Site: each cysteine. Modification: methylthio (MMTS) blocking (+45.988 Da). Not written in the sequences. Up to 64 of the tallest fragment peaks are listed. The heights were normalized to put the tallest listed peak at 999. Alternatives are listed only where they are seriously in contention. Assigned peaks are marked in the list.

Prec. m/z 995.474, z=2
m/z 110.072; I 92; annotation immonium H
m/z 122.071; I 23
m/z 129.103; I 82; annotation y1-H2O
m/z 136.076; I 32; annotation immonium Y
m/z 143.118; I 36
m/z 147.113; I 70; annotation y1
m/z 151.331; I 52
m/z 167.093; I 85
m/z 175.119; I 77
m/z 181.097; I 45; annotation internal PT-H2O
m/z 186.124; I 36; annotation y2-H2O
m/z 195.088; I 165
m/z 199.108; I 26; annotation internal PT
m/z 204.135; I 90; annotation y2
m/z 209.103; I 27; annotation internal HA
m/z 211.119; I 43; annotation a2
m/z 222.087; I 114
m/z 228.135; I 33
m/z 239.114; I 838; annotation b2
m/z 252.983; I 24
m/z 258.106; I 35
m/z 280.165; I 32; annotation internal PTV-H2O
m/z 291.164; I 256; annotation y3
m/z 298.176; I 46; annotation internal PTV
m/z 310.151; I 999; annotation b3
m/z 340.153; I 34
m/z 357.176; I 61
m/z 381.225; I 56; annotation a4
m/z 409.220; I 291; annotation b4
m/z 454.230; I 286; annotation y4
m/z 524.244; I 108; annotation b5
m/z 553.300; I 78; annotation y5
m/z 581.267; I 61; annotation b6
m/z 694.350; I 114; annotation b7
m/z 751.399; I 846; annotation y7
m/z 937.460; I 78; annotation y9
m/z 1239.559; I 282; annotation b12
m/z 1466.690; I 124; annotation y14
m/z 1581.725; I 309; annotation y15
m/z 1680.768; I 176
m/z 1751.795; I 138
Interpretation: THAVN[Deamidated]GITEEADPTVYSGK
P(correct): 99%
Modified residues: deamidation on N5
Molecular formula: C85H132N22O33
Theoretical neutral mass: 1988.9327 Da
Matched intensity: 84%
Backbone bonds with an ion: 13 of 18
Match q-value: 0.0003
Precursor neutral mass: 1988.933 Da
Residues the ladder does not order: T1-H2, T8-E10, A11-D12, P13-T14

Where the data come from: Material from Gallus gallus was analysed. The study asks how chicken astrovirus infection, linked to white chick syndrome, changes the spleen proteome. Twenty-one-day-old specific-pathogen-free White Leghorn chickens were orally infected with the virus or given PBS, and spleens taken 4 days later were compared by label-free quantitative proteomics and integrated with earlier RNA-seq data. Experimental condition: strain: specific-pathogen-free White Leghorn; material: spleen; time: 4 days post-infection. Digested with trypsin. Analysis was carried out on Q Exactive.